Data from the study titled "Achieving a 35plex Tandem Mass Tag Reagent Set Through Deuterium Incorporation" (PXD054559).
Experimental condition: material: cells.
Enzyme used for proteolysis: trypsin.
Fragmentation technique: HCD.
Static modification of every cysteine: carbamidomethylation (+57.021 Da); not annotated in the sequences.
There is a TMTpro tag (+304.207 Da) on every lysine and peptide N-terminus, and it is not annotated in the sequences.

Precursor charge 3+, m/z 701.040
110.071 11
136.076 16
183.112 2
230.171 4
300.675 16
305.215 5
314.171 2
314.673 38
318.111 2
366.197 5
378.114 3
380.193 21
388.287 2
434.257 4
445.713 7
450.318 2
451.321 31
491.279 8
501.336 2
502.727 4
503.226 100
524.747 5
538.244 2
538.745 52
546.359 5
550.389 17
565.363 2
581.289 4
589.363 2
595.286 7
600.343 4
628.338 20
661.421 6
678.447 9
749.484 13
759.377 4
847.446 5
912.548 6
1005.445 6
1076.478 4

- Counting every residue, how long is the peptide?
  13 residues.

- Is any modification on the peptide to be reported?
  No reportable modification.

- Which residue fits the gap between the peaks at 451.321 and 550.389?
  Here the gap is 99.068, a match for valine (V) with its residue mass of 99.068.

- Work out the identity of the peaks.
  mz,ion
451.321,y1 +K
550.389,y2 +V
678.447,y3 +Q
749.484,y4 +A
912.548,y5 +Y
434.257,b1 +E
491.279,b2 +G
628.338,b3 +H
314.673,b3^2
759.377,b4 +M
380.193,b4^2
445.713,b5^2 +M
1005.445,b6 +D
503.226,b6^2
1076.478,b7 +A
538.745,b7^2
595.286,b8^2 +L
661.421,y3-NH3
600.343,a3
318.111,int MDA
378.114,int MMD
110.071,immonium H
136.076,immonium Y
305.215,whole tag

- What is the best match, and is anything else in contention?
  * EGHMMDALYAQVK: very strong

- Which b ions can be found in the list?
  b1, b2, b3, b4, b5, b6, b7 and b8.

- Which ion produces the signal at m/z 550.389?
  The peak at m/z 550.389 is y2: the last 2 residues (VK), charge 1+.

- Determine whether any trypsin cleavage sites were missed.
  Count: 0.

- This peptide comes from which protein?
  Partitioning defective 3 homolog (PARD3, Q8TEW0), residues 1119 to 1131.